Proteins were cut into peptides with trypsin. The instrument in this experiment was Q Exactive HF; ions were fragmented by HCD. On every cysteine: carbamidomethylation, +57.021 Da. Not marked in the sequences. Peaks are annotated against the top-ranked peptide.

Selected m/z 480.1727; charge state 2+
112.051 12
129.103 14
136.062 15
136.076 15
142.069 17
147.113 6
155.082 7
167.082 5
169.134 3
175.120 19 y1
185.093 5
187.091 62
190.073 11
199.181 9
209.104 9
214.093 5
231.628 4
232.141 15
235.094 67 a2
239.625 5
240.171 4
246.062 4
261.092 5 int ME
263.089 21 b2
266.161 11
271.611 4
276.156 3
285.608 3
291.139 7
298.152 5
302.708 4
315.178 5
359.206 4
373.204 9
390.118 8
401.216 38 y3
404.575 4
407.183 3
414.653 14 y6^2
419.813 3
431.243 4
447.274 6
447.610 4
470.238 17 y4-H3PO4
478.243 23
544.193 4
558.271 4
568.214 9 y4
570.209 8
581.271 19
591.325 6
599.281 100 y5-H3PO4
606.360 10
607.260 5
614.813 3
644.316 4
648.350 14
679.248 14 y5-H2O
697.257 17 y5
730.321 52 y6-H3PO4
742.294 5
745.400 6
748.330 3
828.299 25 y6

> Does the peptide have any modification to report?
Yes: phosphorylation on S4.

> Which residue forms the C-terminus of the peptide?
Arginine (R).

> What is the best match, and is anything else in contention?
MMES[+79.9663]PER
ID confidence: 99%

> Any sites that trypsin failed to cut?
No, none.

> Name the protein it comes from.
Disks large-associated protein 2 (DLGAP2, Q9P1A6), residues 975 to 981.

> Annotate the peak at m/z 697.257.
You are looking at y5 at m/z 697.257, which corresponds to the last 5 residues (ESPER), charge 1+.